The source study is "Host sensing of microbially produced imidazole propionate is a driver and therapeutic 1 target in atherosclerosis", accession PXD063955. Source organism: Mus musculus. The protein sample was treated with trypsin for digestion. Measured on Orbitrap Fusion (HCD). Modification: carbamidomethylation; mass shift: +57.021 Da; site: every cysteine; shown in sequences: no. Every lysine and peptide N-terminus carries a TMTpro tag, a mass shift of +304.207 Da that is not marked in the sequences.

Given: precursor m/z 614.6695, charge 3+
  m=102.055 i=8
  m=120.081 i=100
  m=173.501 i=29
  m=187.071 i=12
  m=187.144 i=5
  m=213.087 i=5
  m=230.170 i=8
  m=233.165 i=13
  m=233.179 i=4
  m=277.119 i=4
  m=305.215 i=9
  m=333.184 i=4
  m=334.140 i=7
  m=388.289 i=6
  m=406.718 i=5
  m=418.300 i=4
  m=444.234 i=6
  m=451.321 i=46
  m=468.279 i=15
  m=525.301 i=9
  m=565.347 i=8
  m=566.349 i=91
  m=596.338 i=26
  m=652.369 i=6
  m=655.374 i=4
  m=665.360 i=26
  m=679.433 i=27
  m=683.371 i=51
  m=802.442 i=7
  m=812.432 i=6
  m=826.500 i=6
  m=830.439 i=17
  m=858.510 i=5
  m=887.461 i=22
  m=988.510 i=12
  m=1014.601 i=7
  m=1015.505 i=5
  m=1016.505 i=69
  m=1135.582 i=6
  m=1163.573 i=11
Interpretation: YGASFGEFIDK
Conf.: 99%
Modifications: only the fixed ones
Calculated monoisotopic mass: 1840.9856 Da
Bond coverage: 10 of 10
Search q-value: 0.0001
Order not shown by the fragments: none
Annotation: imm E = 102.055, imm F = 120.081, internal GE = 187.071, internal EF = 277.119, cleaved tag = 305.215, internal FGE = 334.140, y1 = 451.321, b1 = 468.279, b2 = 525.301, y2 = 566.349, b3 = 596.338, a4 = 655.374, b4-H2O = 665.360, y3 = 679.433, b4 = 683.371, a5 = 802.442, b5-H2O = 812.432, y4 = 826.500, b5 = 830.439, b6 = 887.461, a7 = 988.510, b7 = 1016.505, a8 = 1135.582, b8 = 1163.573